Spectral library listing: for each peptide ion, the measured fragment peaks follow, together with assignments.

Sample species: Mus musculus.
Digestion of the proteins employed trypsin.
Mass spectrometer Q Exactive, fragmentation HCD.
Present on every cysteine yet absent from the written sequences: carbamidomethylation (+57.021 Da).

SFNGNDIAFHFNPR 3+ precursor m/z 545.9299
120.07 <19>; 120.08 <358> = F immonium; 127.05 <15>; 127.09 <29>
129.10 <21>; 130.07 <16>; 132.08 <17>; 136.08 <24>
144.08 <52>; 147.11 <11>; 155.08 <11>; 159.09 <71>
159.11 <10>; 162.09 <128>; 171.15 <23>; 172.07 <61> = NG internal
173.13 <103>; 175.12 <90> = y1; 183.11 <10>; 201.12 <70> = DI-28 internal
207.10 <21>; 207.11 <999> = a2; 217.10 <16> = b2-18; 217.14 <20>
221.64 <10>; 224.07 <14>; 229.12 <22> = DI internal; 235.11 <106> = b2
243.13 <19>; 244.17 <13>; 255.15 <24> = y2-17; 258.16 <20>
269.09 <32>; 272.17 <99> = y2; 275.30 <14>; 285.14 <20> = FH internal
286.16 <61>; 287.10 <113> = GND internal; 288.20 <18>; 335.68 <126> = y5^2+
343.16 <16> = NDI internal; 358.14 <13>; 366.10 <18>; 367.09 <19>
369.19 <25> = y3-17; 384.12 <77>; 386.22 <86> = y3; 391.24 <23>
401.14 <58> = NGND internal; 409.21 <55> = y6^2+; 436.26 <18>; 444.73 <81> = y7^2+
452.18 <24>; 469.21 <22>; 476.28 <121>; 476.78 <122>
500.29 <18>; 501.27 <67> = y8^2+; 528.29 <15>; 533.21 <22>
533.28 <201> = y4; 558.79 <18> = y9^2+; 559.28 <77>; 602.81 <16>
615.81 <30> = y10^2+; 644.32 <80> = y11^2+; 644.82 <99> = y11^2+ M+1; 670.34 <287> = y5
683.82 <21>; 684.81 <16>; 690.42 <20>; 692.83 <78> = y12-17^2+
693.33 <93> = y12-17^2+ M+1; 701.34 <88> = y12^2+; 706.35 <87>; 761.46 <28>
805.42 <110>; 813.49 <18>; 817.41 <251> = y6; 819.40 <15>
846.43 <23>; 863.45 <25>; 871.42 <17> = y7-17; 888.45 <396> = y7
898.44 <53>; 1001.53 <83> = y8; 1116.57 <53>
How sure: very high